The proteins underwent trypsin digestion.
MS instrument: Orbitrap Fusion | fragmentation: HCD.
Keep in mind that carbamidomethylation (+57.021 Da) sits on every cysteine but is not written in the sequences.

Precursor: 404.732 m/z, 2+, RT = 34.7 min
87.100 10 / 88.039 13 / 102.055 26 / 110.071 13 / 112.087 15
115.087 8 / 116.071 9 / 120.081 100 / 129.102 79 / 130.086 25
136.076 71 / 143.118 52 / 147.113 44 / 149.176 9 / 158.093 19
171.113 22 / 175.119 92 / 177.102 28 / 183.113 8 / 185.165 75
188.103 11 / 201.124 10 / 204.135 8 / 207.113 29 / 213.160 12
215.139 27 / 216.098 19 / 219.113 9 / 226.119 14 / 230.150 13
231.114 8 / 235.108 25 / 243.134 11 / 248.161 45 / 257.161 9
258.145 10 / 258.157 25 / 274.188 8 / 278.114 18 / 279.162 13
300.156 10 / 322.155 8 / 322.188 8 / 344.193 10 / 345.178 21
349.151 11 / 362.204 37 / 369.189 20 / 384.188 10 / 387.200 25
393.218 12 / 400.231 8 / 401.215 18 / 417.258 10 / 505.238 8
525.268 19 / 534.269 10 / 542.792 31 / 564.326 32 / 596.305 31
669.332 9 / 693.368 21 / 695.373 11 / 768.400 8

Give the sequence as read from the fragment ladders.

Charge 2+ and m/z 404.732 put the neutral mass of the precursor at 807.449 Da.

Reading the y ions from the C-terminus, with water plus a proton (19.018) as the start:
y1 147.113: +128.095 = K
y2 248.161: +101.048 = T
y3 362.204: +114.043 = N
y4 525.268: +163.064 = Y
y5 596.305: +71.037 = A
y6 695.373: +99.068 = V
Step from the final y ion to the whole peptide (MH+): 113.08 = L/I

Calculated mass 807.449 Da; matched peptide IVAYNTK. Note that the steps do not separate L from I.

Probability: 99%
What each peak is: 129.102 y1-H2O, 185.165 a2, 136.076 imm(Y), 248.161 y2, 147.113 y1, 362.204 y3, 596.305 y5, 130.086 y1-NH3, 345.178 y3-NH3, 525.268 y4, 230.150 y2-H2O, 213.160 b2, 349.151 internal AYN, 695.373 y6, 344.193 y3-H2O